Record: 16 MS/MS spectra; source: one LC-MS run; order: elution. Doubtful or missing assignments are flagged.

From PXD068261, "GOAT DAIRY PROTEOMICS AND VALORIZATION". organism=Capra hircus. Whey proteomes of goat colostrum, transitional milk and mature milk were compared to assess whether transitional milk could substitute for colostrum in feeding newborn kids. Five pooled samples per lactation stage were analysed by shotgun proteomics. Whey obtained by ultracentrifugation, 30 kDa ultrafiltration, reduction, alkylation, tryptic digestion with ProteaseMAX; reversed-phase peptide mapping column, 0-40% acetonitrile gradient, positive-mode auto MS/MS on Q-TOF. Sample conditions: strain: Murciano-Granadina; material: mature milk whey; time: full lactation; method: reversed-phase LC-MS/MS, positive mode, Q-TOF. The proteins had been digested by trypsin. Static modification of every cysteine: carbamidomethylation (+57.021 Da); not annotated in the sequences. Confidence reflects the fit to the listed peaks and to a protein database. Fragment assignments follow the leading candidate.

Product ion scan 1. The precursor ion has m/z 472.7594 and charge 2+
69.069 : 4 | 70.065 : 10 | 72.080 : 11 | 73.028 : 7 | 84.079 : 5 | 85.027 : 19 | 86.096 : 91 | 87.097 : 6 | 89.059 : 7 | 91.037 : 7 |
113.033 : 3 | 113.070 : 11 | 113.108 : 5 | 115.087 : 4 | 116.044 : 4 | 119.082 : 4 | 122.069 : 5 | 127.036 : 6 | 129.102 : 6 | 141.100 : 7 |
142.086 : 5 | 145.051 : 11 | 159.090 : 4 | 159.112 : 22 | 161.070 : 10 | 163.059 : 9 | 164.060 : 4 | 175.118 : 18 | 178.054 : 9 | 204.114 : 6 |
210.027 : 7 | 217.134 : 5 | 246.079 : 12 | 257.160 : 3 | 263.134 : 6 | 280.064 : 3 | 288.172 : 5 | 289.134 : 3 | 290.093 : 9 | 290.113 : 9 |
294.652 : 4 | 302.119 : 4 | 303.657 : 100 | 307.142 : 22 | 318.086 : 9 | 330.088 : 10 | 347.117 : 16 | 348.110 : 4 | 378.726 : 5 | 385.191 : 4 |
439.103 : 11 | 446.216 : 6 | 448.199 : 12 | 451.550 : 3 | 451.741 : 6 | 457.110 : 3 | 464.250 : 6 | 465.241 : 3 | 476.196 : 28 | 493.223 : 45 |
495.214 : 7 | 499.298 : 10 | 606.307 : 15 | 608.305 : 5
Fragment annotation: y1 +R at 175.118; y4 +PQV at 499.298; y6^2+ +TR at 378.726; b3 +GMT at 290.113; b4 +R at 446.216; y2-NH3 at 257.160; b5-H2O^2+ at 263.134; parent-NH3^2+ at 464.250; immonium P at 70.065; immonium V at 72.080
Likeliest peptide: GMTRPQVR [35%]

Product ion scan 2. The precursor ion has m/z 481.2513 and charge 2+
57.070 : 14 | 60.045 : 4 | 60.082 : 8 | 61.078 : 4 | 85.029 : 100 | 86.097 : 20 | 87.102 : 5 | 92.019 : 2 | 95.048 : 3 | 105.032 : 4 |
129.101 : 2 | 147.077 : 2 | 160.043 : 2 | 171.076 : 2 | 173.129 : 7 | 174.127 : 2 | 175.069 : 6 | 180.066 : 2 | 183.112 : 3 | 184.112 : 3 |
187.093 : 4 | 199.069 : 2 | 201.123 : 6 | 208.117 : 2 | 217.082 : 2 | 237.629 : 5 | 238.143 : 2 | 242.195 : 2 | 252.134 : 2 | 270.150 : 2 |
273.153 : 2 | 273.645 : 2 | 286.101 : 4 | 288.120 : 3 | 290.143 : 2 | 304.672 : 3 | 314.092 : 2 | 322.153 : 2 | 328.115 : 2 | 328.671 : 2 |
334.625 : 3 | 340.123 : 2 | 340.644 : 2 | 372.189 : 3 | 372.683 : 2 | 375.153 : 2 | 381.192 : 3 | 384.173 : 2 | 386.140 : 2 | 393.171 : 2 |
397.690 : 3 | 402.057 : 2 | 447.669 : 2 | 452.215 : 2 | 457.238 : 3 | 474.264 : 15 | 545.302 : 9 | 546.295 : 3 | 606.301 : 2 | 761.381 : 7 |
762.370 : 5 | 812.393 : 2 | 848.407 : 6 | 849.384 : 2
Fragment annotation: y4 at 474.264; y5 +A at 545.302; y5^2+ at 273.153; y7 +SE at 761.381; y7^2+ at 381.192; y8 +S at 848.407; b2 +LS at 201.123; y4-NH3 at 457.238; y6-H2O^2+ at 328.671; y7-H2O^2+ at 372.189; b2-H2O at 183.112; a2 at 173.129; internal SEA at 288.120; immonium S at 60.045; immonium L/I at 86.097
Likeliest peptide: LSSEAPTTR [95%]
Mods: none; Cleavage: one end was not made by the enzyme

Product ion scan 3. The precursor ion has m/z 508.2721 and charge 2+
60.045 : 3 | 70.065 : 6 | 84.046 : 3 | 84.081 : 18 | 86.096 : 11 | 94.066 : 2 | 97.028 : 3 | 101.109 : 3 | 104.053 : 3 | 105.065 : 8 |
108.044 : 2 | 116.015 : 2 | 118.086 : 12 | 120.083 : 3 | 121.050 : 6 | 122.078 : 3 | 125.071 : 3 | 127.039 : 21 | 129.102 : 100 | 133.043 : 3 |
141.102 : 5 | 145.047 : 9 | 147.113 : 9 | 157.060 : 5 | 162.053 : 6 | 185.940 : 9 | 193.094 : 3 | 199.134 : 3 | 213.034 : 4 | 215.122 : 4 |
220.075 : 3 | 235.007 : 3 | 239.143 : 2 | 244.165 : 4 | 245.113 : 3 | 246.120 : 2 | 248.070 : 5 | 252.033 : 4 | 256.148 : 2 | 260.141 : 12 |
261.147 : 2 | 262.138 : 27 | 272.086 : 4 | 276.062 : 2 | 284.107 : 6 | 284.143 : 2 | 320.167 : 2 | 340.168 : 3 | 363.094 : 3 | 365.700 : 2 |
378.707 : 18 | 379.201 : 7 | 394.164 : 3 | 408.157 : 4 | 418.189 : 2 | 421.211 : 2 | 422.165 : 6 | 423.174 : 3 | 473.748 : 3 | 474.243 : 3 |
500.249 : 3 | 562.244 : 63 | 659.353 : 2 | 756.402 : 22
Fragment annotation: y1 +K at 147.113; y2 +P at 244.165; y5 +WTQ at 659.353; y6 +P at 756.402; y6^2+ at 378.707; b2 +MK at 260.141; y1-H2O at 129.102; b3-NH3 at 340.168; immonium P at 70.065; immonium K-NH3 at 84.081; immonium M at 104.053
Likeliest peptide: MKPWTQPK [90%]
Mods: none; Cleavage: one end was not made by the enzyme

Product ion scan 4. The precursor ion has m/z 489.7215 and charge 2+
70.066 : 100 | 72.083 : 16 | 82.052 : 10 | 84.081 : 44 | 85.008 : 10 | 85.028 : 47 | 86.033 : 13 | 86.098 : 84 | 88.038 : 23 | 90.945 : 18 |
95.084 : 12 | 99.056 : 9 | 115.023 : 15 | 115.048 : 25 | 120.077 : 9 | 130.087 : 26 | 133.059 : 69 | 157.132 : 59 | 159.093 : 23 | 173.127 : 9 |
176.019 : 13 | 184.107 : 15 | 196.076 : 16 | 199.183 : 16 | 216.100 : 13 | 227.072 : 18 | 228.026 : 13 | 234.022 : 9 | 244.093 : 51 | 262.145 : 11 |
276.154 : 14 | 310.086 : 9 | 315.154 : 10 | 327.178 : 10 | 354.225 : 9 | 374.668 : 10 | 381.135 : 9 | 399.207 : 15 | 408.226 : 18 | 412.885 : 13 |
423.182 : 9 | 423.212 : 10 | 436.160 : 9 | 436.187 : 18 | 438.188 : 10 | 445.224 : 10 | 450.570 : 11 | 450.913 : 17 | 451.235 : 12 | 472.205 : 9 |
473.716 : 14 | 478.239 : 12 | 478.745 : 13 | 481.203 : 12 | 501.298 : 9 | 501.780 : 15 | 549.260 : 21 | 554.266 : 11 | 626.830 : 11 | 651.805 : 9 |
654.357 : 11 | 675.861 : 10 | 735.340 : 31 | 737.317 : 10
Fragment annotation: y2 +EK at 276.154; y3 +C at 436.187; y4 +L at 549.260; y5 +W at 735.340; b2 +DQ at 244.093; y1-NH3 at 130.087; a1 at 88.038; a2 at 216.100; parent-NH3^2+ at 481.203; immonium K-NH3 at 84.081; immonium L/I at 86.098; immonium W at 159.093
Likeliest peptide: DQWLCEK [95%]
Mods: only the fixed ones; Cleavage: one end was not made by the enzyme

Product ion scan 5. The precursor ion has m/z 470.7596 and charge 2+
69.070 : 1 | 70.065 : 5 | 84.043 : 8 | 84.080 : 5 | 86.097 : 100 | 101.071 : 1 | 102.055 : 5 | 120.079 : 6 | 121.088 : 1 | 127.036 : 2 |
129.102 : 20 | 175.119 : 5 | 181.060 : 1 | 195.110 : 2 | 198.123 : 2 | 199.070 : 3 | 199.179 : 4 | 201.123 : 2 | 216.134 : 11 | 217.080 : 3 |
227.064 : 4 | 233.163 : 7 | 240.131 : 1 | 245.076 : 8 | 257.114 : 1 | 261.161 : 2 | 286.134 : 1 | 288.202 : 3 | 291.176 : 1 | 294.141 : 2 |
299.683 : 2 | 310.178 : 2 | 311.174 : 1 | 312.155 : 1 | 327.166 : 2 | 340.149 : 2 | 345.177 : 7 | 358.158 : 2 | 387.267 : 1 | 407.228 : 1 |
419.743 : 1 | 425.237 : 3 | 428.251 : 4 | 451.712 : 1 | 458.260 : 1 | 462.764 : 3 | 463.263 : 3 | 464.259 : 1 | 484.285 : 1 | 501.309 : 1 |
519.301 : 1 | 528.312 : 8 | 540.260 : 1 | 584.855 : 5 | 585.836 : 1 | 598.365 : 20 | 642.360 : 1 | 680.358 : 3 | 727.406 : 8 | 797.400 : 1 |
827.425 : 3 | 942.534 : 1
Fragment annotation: none
Likeliest peptide: unidentified

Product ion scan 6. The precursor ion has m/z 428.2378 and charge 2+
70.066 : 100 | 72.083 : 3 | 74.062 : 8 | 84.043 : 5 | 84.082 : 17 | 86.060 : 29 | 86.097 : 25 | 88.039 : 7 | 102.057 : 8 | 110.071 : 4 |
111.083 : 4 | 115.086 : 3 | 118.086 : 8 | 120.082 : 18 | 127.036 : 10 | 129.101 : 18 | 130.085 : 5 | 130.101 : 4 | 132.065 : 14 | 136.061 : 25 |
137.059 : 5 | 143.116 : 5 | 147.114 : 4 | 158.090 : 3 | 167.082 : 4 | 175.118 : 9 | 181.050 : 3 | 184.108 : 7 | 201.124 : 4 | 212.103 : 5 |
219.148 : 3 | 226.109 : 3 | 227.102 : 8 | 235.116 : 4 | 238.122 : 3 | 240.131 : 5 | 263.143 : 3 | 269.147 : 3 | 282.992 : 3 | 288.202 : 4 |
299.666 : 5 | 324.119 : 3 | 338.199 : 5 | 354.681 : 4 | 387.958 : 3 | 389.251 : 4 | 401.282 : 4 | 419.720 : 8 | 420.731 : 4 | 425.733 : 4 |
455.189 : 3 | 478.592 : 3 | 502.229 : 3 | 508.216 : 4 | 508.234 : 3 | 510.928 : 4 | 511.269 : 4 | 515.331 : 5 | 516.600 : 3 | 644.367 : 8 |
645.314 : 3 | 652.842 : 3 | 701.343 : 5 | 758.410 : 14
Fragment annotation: y1 +R at 175.118; y2 +L at 288.202; y3 +L at 401.282; y4 +N at 515.331; y5 +E at 644.367; y6 +N at 758.410; b2 +PN at 212.103; b4 +EN at 455.189; y1-NH3 at 158.090; b3-NH3 at 324.119; a2 at 184.108; parent-NH3^2+ at 419.720; immonium P at 70.066; immonium E-H2O at 84.043; immonium L/I at 86.097
Likeliest peptide: PNENLLR [90%]
Mods: none; Cleavage: one end was not made by the enzyme

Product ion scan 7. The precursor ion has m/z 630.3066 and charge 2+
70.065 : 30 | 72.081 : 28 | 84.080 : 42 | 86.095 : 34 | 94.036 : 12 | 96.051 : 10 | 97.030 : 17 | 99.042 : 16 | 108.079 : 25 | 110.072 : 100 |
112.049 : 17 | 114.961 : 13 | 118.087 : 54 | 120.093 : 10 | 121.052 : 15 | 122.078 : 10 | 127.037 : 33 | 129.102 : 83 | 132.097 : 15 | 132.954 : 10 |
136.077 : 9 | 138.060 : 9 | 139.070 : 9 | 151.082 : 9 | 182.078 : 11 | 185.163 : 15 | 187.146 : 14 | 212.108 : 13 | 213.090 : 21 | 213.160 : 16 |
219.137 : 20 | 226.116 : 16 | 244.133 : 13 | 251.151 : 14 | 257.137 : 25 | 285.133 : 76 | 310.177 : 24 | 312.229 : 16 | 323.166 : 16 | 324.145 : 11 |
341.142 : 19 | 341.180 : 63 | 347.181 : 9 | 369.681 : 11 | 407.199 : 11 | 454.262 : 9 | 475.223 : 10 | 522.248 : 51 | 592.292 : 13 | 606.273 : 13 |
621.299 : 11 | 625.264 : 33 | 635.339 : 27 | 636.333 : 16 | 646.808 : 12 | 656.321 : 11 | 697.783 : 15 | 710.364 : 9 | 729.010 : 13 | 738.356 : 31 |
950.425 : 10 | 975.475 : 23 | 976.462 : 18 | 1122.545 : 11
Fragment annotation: y1 +Y at 182.078; y2 +K at 310.177; y4 +PD at 522.248; y5 +L at 635.339; y9 at 975.475; y10 +F at 1122.545; b2 +HF at 285.133; b6 at 625.264; b7 +L at 738.356; b7^2+ at 369.681; b9 +PD at 950.425; b3-H2O at 324.145; a2 at 257.137; a7 at 710.364; parent-H2O^2+ at 621.299; internal GPA at 226.116; internal GPAD at 341.142; internal PDK at 341.180; internal LPDK at 454.262; immonium P at 70.065; immonium K-NH3 at 84.080; immonium L/I at 86.095; immonium H at 110.072; immonium Y at 136.077
Likeliest peptide: HFGPADLPDKY [99%]
Mods: none; Cleavage: one end was not made by the enzyme

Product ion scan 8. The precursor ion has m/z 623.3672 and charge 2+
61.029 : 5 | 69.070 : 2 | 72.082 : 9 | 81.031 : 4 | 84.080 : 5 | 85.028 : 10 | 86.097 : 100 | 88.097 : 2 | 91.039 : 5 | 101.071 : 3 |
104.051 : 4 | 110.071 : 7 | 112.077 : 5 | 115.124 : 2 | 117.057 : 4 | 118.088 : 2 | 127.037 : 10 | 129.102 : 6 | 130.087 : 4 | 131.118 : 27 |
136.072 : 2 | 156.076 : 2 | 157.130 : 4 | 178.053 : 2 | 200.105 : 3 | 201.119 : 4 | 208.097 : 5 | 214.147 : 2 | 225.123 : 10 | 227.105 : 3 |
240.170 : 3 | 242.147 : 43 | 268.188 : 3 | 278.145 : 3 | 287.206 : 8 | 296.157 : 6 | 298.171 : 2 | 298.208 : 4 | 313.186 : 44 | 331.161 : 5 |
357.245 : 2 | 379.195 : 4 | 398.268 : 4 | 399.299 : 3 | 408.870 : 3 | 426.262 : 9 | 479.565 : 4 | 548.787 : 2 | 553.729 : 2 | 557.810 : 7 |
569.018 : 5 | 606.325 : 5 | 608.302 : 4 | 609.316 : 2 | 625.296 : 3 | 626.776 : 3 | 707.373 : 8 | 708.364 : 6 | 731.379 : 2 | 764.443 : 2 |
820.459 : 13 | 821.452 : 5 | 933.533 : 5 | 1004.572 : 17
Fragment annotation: y2 +MK at 278.145; y3 +T at 379.195; y5 +TQ at 608.302; y6 +V at 707.373; y7 +I at 820.459; y8 +I at 933.533; y9 +A at 1004.572; b2 +IQ at 242.147; b3 +A at 313.186; b4 +I at 426.262; y1-H2O at 129.102; y1-NH3 at 130.087; y10-H2O^2+ at 557.810; b2-NH3 at 225.123; b3-NH3 at 296.157; internal AII at 298.208; internal TQT at 331.161; immonium V at 72.082; immonium K-NH3 at 84.080; immonium L/I at 86.097; immonium Q at 101.071; immonium M at 104.051
Likeliest peptide: IQAIIVTQTMK [99%]
Mods: none; Cleavage: one end was not made by the enzyme

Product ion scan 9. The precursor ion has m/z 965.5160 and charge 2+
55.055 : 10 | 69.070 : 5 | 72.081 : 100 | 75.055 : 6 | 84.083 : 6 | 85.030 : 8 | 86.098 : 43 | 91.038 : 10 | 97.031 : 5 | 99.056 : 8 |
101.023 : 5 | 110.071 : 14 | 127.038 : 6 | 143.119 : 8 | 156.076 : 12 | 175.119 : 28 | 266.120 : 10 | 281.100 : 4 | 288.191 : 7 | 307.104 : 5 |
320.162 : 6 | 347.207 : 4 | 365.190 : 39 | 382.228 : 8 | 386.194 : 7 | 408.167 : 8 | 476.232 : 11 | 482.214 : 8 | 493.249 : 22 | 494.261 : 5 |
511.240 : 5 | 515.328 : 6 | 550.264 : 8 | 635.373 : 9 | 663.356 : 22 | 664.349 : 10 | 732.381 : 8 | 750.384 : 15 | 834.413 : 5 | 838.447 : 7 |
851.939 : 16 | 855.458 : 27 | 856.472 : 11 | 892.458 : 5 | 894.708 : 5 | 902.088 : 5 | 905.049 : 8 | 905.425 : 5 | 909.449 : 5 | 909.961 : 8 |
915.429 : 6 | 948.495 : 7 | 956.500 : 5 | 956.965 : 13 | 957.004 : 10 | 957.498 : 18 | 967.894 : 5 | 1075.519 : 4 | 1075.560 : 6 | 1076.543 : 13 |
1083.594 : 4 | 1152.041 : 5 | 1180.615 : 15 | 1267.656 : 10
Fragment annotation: y1 +R at 175.119; y4 +NLL at 515.328; y7 +PNE at 855.458; y9 +EV at 1083.594; y10 +P at 1180.615; y11 +S at 1267.656; y15^2+ at 851.939; b3 +INH at 365.190; b4 +Q at 493.249; b5 +G at 550.264; b6 +L at 663.356; b7 +S at 750.384; b10 +PEV at 1075.560; y7-NH3 at 838.447; b4-NH3 at 476.232; b7-H2O at 732.381; parent-H2O^2+ at 956.500; parent-NH3^2+ at 957.004; immonium V at 72.081; immonium L/I at 86.098; immonium H at 110.071; parent-NH3^2+ isotope at 957.498
Likeliest peptide: INHQGLSPEVPNENLLR [99%]
Mods: none; Cleavage: one end was not made by the enzyme

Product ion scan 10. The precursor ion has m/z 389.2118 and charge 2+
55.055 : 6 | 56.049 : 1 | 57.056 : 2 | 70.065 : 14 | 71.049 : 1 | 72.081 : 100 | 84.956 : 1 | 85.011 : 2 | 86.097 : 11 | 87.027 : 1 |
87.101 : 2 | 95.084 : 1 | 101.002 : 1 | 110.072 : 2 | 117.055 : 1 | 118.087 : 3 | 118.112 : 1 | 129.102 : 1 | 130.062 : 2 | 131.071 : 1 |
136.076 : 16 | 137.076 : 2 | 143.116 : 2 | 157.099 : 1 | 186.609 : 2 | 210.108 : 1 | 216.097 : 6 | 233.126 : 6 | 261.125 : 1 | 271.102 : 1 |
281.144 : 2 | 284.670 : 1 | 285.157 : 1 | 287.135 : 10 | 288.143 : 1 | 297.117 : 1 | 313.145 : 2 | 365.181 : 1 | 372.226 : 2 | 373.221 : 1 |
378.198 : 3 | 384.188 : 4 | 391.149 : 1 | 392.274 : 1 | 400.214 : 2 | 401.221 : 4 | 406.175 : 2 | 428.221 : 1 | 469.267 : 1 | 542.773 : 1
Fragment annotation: none
Likeliest peptide: no peptide assigned

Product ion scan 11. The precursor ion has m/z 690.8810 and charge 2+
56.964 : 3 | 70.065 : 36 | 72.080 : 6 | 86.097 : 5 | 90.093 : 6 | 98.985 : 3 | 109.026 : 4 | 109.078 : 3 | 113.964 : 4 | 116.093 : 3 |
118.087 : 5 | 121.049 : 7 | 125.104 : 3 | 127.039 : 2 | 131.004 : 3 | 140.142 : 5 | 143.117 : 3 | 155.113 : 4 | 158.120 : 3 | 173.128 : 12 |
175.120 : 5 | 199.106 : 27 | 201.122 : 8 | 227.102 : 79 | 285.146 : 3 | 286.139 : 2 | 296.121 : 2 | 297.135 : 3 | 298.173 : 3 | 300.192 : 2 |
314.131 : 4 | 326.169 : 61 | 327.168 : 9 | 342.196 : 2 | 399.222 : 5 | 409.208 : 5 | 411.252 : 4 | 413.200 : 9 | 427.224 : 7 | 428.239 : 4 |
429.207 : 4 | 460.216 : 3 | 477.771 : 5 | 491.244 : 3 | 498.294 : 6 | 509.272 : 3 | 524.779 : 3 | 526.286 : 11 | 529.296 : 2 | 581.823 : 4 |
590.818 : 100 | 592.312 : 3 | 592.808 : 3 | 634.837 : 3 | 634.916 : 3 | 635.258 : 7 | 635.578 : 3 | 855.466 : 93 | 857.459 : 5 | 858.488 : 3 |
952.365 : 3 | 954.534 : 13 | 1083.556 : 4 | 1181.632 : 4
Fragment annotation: y1 +R at 175.120; y7 at 855.466; y7^2+ at 428.239; y8 +V at 954.534; y8^2+ at 477.771; y10^2+ +PE at 590.818; b2 +LS at 201.122; b3 +P at 298.173; b4 +E at 427.224; b5 +V at 526.286; y4-NH3 at 498.294; y10-H2O^2+ at 581.823; b4-H2O at 409.208; a2 at 173.128; a4 at 399.222; internal PE-CO at 199.106; internal PE at 227.102; internal SPE-H2O at 296.121; internal SPE at 314.131; internal PEV at 326.169; internal SPEV at 413.200; immonium P at 70.065; immonium V at 72.080; immonium L/I at 86.097
Likeliest peptide: LSPEVPNENLLR [55%]

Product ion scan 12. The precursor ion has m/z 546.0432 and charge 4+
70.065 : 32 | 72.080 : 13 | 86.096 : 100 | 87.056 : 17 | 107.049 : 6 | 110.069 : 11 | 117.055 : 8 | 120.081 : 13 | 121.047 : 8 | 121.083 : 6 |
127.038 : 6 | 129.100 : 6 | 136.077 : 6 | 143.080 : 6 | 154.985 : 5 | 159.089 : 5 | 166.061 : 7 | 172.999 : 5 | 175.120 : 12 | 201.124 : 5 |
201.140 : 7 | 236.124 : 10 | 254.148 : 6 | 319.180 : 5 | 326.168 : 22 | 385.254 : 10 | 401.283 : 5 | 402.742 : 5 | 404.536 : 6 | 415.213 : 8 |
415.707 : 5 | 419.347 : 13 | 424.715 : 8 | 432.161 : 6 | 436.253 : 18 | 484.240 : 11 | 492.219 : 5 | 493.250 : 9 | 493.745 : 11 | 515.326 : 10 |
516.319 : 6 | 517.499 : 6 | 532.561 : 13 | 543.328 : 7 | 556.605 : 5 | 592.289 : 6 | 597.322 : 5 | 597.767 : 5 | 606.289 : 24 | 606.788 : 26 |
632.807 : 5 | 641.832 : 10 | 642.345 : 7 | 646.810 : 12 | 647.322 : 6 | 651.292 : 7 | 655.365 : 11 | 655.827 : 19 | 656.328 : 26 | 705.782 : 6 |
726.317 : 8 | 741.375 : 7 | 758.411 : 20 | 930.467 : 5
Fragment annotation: y1 +R at 175.120; y3 +LL at 401.283; y4 +N at 515.326; y6 +NE at 758.411; y7^2+ +L at 436.253; y11^2+ at 642.345; b9^2+ at 493.250; b11^2+ +PE at 606.289; b11^3+ at 404.536; b12^2+ +V at 655.827; y6-NH3 at 741.375; b9-H2O^2+ at 484.240; b12-H2O^2+ at 646.810; b12-NH3^2+ at 647.322; internal LS at 201.124; internal PIN(deam) at 326.168; immonium P at 70.065; immonium V at 72.080; immonium L/I at 86.096; immonium N at 87.056; immonium H at 110.069; b11^2+ isotope at 606.788; b12^2+ isotope at 656.328
Likeliest peptide: HPIN(deam)HQGLSPEVLNENLLR [60%]; else HPINHQ(deam)GLSPEVLNENLLR [15%]
The doubt is over which residue is modified.

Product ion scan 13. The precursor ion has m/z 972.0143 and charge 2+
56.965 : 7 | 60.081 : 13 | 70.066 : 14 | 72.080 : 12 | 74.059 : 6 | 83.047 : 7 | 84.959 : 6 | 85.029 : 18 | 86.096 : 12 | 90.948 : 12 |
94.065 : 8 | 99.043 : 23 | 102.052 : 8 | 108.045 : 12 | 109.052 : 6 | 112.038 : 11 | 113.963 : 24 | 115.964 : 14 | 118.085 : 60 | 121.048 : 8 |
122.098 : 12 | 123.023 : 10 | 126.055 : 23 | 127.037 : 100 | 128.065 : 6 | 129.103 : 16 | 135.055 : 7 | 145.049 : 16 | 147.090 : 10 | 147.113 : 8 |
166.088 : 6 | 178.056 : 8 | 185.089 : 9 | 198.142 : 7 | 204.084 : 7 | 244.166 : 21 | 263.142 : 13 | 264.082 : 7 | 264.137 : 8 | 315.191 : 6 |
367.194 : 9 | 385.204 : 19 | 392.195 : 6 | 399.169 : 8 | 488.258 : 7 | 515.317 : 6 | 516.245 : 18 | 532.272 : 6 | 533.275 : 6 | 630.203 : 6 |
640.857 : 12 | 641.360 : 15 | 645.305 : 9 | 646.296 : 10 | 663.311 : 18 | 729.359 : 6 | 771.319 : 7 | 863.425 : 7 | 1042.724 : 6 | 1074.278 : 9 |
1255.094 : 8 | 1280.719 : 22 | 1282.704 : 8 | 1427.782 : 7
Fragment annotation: y1 +K at 147.113; y2 +P at 244.166; y12 at 1280.719; y12^2+ at 640.857; y13 +F at 1427.782; b2 +SP at 185.089; b4 +TV at 385.204; b5 +M at 516.245; b6 +F at 663.311; y1-H2O at 129.103; y6-H2O at 641.360; b4-H2O at 367.194; b6-H2O at 645.305; immonium P at 70.066; immonium V at 72.080; immonium T at 74.059; immonium L/I at 86.096
Likeliest peptide: SPTVMFPPQSVLSLSQPK [70%]

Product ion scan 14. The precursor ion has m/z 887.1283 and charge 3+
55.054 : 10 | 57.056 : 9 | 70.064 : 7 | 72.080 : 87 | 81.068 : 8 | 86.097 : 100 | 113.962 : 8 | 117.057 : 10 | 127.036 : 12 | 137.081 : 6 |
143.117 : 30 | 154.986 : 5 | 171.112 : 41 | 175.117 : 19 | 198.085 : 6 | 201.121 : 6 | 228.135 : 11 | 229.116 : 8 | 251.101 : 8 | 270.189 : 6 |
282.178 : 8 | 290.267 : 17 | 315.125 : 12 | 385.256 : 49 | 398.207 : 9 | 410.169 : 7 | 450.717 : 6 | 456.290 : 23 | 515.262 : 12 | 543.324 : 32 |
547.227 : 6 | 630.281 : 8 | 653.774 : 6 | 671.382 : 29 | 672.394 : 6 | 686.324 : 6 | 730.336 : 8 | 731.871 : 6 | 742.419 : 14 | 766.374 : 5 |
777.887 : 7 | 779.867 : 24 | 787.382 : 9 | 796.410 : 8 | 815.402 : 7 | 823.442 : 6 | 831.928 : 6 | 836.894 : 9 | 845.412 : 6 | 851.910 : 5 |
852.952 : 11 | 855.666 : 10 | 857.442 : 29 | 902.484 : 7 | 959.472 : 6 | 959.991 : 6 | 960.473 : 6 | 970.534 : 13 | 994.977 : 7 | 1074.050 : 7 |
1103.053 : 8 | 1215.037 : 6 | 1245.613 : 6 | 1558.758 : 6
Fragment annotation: y1 +R at 175.117; y3 +PL at 385.256; y4 +A at 456.290; y5 +S at 543.324; y6 +Q at 671.382; y7 +A at 742.419; y8 +D at 857.442; y9 +L at 970.534; b2 +VA at 171.112; b3 +G at 228.135; b5 +TW at 515.262; b6 +D at 630.281; a2 at 143.117; internal DI at 229.116; immonium P at 70.064; immonium V at 72.080; immonium L/I at 86.097
Likeliest peptide: VAGTWDSLAMAASDISLLDAQSAPLR [40%]

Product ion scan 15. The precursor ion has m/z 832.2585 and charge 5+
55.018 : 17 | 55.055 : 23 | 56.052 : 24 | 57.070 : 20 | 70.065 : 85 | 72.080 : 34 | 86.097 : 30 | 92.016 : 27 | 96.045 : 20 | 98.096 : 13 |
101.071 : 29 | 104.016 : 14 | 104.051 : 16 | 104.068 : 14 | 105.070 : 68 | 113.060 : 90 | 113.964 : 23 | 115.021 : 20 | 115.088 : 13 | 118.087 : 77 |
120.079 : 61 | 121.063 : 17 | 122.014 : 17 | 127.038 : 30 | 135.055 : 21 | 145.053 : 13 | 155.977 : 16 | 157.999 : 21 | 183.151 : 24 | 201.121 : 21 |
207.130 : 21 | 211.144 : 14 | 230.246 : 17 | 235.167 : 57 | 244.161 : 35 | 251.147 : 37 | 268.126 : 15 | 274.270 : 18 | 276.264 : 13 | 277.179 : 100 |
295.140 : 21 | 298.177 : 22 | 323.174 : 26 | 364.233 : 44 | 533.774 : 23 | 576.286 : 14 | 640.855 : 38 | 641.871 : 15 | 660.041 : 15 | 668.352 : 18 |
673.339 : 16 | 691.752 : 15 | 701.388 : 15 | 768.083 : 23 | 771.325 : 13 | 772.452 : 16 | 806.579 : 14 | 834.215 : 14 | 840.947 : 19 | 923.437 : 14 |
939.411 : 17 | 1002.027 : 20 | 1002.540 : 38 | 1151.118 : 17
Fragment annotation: y2 +PK at 244.161; y7 at 772.452; y12^2+ at 640.855; b2 +LH at 251.147; b3 +L at 364.233; b14^2+ at 840.947; b17^2+ +PPQ at 1002.027; b17^3+ at 668.352; immonium P at 70.065; immonium V at 72.080; immonium L/I at 86.097; immonium Q at 101.071; immonium M at 104.051; immonium F at 120.079
Likeliest peptide: LHLPLPLVQSWMHQPPQPLSPTVMFPPQSVLSLSQPK picked at isotope +2 [55%]

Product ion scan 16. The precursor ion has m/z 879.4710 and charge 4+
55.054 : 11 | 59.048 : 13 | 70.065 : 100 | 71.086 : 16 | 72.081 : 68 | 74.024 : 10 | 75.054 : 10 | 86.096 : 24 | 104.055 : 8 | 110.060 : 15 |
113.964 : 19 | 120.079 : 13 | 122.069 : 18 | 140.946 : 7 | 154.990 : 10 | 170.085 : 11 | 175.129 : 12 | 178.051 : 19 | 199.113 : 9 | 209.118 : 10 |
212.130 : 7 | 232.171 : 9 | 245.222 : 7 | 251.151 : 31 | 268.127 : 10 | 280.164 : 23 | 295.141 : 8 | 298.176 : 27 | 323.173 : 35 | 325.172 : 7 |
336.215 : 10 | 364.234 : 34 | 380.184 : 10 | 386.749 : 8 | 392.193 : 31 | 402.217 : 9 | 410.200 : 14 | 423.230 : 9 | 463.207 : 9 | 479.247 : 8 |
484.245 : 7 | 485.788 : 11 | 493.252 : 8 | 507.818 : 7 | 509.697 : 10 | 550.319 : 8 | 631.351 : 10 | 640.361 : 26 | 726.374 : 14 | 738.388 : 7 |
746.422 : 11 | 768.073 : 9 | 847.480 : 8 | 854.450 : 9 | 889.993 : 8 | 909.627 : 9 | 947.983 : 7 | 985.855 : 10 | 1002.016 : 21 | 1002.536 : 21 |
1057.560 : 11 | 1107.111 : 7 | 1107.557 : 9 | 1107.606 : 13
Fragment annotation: y6 at 640.361; b2 +LH at 251.151; b3 +L at 364.234; b6^2+ +PLP at 336.215; b19^2+ at 1107.111; y20-NH3^2+ at 1107.557; internal PLS-H2O at 280.164; internal PLS at 298.176; internal QPP at 323.173; immonium P at 70.065; immonium V at 72.081; immonium L/I at 86.096; immonium M at 104.055; immonium F at 120.079; b19^2+ isotope at 1107.606
Likeliest peptide: LHLPLPLVQSWMHQPPQPLSPTVMFPPQSVL [55%]